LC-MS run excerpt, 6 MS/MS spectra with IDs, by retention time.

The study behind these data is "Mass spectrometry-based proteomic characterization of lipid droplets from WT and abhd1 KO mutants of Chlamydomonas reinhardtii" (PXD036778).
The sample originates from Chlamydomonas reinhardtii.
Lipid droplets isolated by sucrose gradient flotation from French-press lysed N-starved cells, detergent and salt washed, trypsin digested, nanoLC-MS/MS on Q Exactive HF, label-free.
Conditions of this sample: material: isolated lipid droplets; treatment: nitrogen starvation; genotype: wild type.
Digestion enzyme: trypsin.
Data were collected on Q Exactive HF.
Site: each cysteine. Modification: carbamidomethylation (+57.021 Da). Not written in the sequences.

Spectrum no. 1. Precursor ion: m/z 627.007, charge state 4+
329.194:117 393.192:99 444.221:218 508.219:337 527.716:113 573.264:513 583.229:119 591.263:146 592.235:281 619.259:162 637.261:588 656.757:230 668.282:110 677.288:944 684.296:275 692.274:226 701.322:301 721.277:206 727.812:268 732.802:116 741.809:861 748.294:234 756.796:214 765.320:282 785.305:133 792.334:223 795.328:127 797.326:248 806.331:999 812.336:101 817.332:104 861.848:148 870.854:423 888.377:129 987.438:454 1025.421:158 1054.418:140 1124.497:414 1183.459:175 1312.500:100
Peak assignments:
393.192,y3 +M(ox)AR
508.219,y4 +D
637.261,y5 +E
765.320,y6 +Q
987.438,b9
1124.497,b10 +H
591.263,b11++ +G
677.288,b13++ +GD
741.809,b14++ +E
806.331,b15++ +E
870.854,b16++ +E
329.194,y3-CH4SO
444.221,y4-CH4SO
573.264,y5-CH4SO
701.322,y6-CH4SO
748.294,y6-NH3
668.282,b13-H2O++
732.802,b14-H2O++
797.326,b15-H2O++
861.848,b16-H2O++
Suggested sequence: VAESAEREDHGGDEEEQEDM(ox)AR
Assignment confidence: 90%
PTMs: oxidation on M20
Protein match: SAM domain-containing protein (CHLRE_10g419950v5, A0A2K3D937)
Residues: 122-143

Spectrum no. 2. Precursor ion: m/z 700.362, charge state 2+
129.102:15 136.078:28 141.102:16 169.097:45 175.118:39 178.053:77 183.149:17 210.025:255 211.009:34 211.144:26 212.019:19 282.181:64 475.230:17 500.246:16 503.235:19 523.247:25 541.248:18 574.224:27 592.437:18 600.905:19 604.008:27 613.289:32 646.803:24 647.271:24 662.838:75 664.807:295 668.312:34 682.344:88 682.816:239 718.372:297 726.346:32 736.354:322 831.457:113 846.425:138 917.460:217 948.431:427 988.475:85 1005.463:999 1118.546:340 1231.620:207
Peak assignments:
175.118,y1 +R
523.247,y5
736.354,y8 +GGV
948.431,y10 +PD
1005.463,y11 +G
503.235,y11++
1118.546,y12 +L
1231.620,y13 +L
169.097,b2 +AP
282.181,b3 +L
141.102,a2
183.149,int PL-CO
211.144,int PL
Suggested sequence: APLLGPDGGVSSSSR
Assignment confidence: 99%
PTMs: none
Protein match: t-SNARE coiled-coil homology domain-containing protein (CHLRE_01g010700v5, A0A2K3E5E3)
Residues: 164-178

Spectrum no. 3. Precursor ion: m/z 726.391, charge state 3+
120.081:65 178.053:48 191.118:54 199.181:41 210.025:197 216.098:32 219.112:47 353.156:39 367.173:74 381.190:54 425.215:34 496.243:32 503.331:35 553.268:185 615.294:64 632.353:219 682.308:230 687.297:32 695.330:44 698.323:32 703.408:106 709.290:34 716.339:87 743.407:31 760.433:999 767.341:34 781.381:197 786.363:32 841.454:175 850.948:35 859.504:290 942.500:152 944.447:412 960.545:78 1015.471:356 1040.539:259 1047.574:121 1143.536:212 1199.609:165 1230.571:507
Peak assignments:
503.331,y4
703.408,y6 +AE
760.433,y7 +G
859.504,y8 +V
960.545,y9 +T
1047.574,y10 +S
850.948,y16++
841.454,b7
942.500,b8 +T
743.407,y7-NH3
1199.609,b11-H2O
199.181,a2
Suggested sequence: LIYSHNLTSTSTVGAEVTRK
Assignment confidence: 90%
PTMs: none
Protein match: Uncharacterized protein (CHLRE_05g241950v5, A8I528)
Residues: 187-206

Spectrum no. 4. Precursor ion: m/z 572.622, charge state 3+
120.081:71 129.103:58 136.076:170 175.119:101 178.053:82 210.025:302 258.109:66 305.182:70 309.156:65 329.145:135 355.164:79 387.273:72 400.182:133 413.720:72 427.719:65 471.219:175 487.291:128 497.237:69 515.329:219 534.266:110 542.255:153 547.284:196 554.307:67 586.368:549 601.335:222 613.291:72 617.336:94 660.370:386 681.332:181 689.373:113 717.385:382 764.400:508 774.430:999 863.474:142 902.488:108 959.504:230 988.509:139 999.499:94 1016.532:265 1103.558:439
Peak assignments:
175.119,y1 +R
387.273,y3 +LV
515.329,y4 +Q
586.368,y5 +A
774.430,y7 +GM
902.488,y8 +Q
959.504,y9 +G
1016.532,y10 +G
1103.558,y11 +S
329.145,b4
400.182,b5 +A
471.219,b6 +A
542.255,b7 +A
613.291,b8 +A
999.499,y10-NH3
258.109,int AAD
Suggested sequence: AAADAAAASGGQGMAQLVR
Assignment confidence: 99%
PTMs: none
Protein match: Phospholipid/glycerol acyltransferase domain-containing protein (CHLRE_17g707300v5, A0A2K3CPD5)
Residues: 192-210

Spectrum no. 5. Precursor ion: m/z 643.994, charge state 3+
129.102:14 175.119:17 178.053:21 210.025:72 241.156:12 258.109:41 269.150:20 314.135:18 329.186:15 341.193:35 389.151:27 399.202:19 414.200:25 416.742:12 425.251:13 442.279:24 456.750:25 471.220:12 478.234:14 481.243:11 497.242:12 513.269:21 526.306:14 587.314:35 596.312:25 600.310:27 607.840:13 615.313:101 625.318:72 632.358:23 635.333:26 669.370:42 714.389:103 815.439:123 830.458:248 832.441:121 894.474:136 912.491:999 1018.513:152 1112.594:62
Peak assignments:
175.119,y1 +R
442.279,y4 +PLG
714.389,y7 +ASN
815.439,y8 +T
912.491,y9 +P
456.750,y9++
258.109,b3 +AAD
414.200,b5 +VG
513.269,b6 +V
425.251,y4-NH3
894.474,y9-H2O
471.220,int PTASN
Suggested sequence: AADVGVTGM(ox)TVPTASNPLGR
Assignment confidence: 90%
PTMs: oxidation on M9
Protein match: Plasma membrane ATPase (PMA2, Q93Z22)
Residues: 990-1009

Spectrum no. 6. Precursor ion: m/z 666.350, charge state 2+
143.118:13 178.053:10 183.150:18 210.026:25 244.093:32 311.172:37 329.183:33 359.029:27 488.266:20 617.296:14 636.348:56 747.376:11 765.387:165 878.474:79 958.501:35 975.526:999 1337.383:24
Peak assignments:
636.348,y5
765.387,y6 +E
878.474,y7 +I
975.526,y8 +P
488.266,y8++
244.093,b3 +ADG
747.376,y6-H2O
958.501,y8-NH3
617.296,int PIENY
Suggested sequence: ADGIPIENYIAR
Assignment confidence: 90%
PTMs: none
Protein match: Betaine lipid synthase (BTA1, Q6DN05)
Residues: 500-511